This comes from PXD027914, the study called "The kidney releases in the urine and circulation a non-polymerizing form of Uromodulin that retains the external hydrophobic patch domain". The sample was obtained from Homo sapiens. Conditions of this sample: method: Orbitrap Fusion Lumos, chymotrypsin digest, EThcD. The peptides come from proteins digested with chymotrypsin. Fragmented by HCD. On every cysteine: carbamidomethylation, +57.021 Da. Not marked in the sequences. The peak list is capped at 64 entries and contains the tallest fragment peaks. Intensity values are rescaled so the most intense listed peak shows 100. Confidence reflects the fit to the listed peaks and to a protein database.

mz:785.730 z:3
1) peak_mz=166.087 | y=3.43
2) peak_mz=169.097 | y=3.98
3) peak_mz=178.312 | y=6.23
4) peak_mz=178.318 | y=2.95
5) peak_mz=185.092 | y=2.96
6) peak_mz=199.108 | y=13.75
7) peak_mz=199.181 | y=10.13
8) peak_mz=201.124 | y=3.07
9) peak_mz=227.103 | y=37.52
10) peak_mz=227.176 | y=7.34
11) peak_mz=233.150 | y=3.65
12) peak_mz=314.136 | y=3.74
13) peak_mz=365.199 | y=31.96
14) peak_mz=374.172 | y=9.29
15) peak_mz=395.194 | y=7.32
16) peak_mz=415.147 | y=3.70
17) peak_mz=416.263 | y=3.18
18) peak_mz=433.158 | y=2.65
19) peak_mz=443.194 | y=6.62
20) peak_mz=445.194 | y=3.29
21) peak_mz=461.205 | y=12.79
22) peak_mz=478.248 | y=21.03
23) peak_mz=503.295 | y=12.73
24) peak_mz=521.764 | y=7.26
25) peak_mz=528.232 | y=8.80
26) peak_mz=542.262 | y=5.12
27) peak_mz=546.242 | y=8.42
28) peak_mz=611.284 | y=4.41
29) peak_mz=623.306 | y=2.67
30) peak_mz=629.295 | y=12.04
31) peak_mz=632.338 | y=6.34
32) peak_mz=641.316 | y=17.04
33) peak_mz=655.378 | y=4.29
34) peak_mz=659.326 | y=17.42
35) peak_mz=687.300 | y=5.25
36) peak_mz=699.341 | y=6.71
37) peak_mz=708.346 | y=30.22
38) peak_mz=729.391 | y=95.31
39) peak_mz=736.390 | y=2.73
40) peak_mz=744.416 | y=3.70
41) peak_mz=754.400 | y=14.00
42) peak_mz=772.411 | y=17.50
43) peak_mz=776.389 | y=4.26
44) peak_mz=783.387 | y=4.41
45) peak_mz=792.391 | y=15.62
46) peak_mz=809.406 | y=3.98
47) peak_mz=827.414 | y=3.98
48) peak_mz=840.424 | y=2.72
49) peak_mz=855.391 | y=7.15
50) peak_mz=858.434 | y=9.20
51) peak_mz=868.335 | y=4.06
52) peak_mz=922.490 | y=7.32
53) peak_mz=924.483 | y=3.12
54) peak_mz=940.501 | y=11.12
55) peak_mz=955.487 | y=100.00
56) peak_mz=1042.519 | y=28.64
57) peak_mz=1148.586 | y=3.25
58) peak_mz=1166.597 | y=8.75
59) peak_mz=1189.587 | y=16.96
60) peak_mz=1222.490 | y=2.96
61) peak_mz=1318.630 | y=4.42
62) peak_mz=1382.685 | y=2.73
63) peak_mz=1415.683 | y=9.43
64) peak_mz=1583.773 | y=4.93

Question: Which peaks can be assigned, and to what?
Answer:
416.263 → y4
503.295 → y5
632.338 → y6
729.391 → y7
365.199 → y7++
858.434 → y8
955.487 → y9
478.248 → y9++
1042.519 → y10
521.764 → y10++
1189.587 → y11
1318.630 → y12
1415.683 → y13
708.346 → y13++
1583.773 → y15
792.391 → y15++
227.176 → b2
659.326 → b6
772.411 → b7
940.501 → b9
1166.597 → b11
840.424 → y8-H2O
699.341 → y13-H2O++
783.387 → y15-H2O++
641.316 → b6-H2O
754.400 → b7-H2O
922.490 → b9-H2O
1148.586 → b11-H2O
1382.685 → b13-H2O
199.181 → a2
744.416 → a7
169.097 → int. PA
185.092 → int. SP
199.108 → int. PE-CO
201.124 → int. LS
227.103 → int. PE
314.136 → int. SPE
374.172 → int. PEF
395.194 → int. PAPE
433.158 → int. SDET
445.194 → int. LSDE
461.205 → int. PEFS
542.262 → int. PAPEF
629.295 → int. PAPEFS
687.300 → int. PEFSPE

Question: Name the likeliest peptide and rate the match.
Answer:
1. ILSDETLPAPEFSPEPESGRAL (high)

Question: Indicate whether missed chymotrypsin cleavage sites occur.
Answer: 2, located after L2 and F12.

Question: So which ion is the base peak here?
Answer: At m/z 955.487 the ion is y9, which denotes the last 9 residues (PEPESGRAL), charge 1+.

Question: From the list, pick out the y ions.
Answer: y4, y5, y6, y7, y8, y9, y10, y11, y12, y13 and y15.

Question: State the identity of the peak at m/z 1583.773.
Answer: m/z 1583.773 corresponds to y15, i.e. the last 15 residues (PAPEFSPEPESGRAL), charge 1+.